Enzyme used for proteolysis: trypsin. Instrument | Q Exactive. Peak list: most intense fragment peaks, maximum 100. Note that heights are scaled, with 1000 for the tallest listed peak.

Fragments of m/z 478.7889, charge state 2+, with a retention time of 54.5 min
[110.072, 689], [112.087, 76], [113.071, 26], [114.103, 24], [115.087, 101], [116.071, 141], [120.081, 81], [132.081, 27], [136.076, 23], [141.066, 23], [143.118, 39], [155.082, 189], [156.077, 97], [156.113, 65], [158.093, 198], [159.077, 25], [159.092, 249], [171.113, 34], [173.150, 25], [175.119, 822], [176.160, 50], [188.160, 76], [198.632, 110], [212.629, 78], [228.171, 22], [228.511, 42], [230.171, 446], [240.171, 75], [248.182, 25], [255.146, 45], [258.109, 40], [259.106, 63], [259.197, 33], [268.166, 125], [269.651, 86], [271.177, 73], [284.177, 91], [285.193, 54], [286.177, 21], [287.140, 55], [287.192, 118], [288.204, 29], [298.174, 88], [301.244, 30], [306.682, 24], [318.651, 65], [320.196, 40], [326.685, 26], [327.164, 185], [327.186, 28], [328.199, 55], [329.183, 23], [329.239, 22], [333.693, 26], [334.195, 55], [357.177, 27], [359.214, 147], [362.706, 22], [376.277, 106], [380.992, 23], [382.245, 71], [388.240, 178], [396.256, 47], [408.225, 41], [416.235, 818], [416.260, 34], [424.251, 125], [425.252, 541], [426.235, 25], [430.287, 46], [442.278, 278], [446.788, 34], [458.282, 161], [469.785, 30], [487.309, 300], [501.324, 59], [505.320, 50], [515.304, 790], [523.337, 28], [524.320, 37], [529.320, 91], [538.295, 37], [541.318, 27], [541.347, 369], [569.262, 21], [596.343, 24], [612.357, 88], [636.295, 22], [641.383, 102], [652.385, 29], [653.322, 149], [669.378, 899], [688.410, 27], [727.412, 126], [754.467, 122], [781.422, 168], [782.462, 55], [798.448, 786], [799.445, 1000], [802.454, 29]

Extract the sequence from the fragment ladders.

Given a precursor m/z of 478.7889 and a charge of 2+, the neutral mass equals 955.563 Da.

Starting from water plus a proton (19.018), the y series reads from the C-terminus:
y1 175.119: +156.101 = R
y2 288.204: +113.085 = L/I
y4 442.278: +154.074 = maybe G + P; order not shown
y5 541.347: +99.069 = V
MH+ - last y ion: 415.22 = maybe W, or A + D, or E + G, after taking off the terminal +229.16; order not shown

The b ions, taken from the N-terminus, build up from a proton (1.007):
b1 287.192: +286.185 = G with the terminal +229.16
b2 416.235: +129.043 = E
b3 515.304: +99.069 = V
b4 612.357: +97.053 = P
b5 669.378: +57.021 = G
b6 782.462: +113.084 = L/I
Last b ion to MH+ minus water: 156.10 = R

The match is the peptide [+229.1629]-GEVPGIR. Its calculated mass is 955.565 Da. The masses do not tell L from I, so that choice is not read from the ladders.

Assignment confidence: 0.95
Peak assignments:
* 175.119 = y1
* 288.204 = y2
* 442.278 = y4
* 541.347 = y5
* 271.177 = y5++
* 287.192 = b1
* 416.235 = b2
* 515.304 = b3
* 612.357 = b4
* 669.378 = b5
* 782.462 = b6
* 158.093 = y1-NH3
* 328.199 = y3-NH3
* 425.252 = y4-NH3
* 524.320 = y5-NH3
* 652.385 = y6-H2O
* 327.186 = y6-NH3++
* 259.197 = a1
* 388.240 = a2
* 487.309 = a3
* 641.383 = a5
* 754.467 = a6
* 469.785 = precursor-H2O++
* 143.118 = internal GI-CO
* 155.082 = internal PG
* 171.113 = internal GI
* 268.166 = internal PGI
* 112.087 = imm(R-NH3)
* 230.171 = tag ion